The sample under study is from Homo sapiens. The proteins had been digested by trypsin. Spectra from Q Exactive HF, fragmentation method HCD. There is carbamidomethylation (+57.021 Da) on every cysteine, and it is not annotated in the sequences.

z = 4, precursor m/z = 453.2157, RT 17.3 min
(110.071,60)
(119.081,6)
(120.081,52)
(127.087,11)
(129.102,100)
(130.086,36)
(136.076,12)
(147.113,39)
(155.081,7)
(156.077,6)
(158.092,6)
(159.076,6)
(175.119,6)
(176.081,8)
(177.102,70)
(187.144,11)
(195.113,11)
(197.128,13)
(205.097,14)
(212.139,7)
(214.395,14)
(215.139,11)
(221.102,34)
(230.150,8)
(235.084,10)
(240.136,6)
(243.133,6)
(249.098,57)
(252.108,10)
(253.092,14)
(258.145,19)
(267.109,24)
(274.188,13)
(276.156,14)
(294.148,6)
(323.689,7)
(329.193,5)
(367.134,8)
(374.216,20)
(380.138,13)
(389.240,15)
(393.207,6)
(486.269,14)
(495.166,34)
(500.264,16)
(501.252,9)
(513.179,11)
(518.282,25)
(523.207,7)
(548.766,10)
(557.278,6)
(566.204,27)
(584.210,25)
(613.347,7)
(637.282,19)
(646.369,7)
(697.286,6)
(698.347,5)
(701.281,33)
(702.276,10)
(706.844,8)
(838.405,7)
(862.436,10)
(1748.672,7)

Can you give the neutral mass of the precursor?
1808.834 Da, obtained as 4 × (m/z − 1.00728).

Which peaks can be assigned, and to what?
y1 = 147.113, y2 = 276.156, y3 = 389.240, y4 = 518.282, y5 = 646.369, y5++ = 323.689, y6++ = 374.216, y7 = 862.436, y8++ = 500.264, y9++ = 557.278, y12++ = 706.844, b2 = 267.109, b4 = 513.179, b5 = 584.210, b6 = 697.286, y1-H2O = 129.102, y1-NH3 = 130.086, y2-H2O = 258.145, y4-NH3 = 501.252, y9-NH3++ = 548.766, y12-NH3++ = 698.347, b2-H2O = 249.098, b3-H2O = 380.138, b4-H2O = 495.166, b5-H2O = 566.204, b9-H2O++ = 523.207, internal TK-H2O = 212.139, internal EL-CO = 215.139, internal TK = 230.150, internal EL = 243.133, internal NH = 252.108, internal HD = 253.092, internal NHD = 367.134, H immonium = 110.071

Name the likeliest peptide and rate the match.
EHMDAINHDTKELEK
Match confidence: 99%

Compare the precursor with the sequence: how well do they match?
The m/z calculates to 453.2164, so the error is -1.4 ppm.

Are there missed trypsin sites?
1 missed: after K11.

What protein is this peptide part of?
Structural maintenance of chromosomes protein 3 (SMC3, Q9UQE7), residues 910 to 924.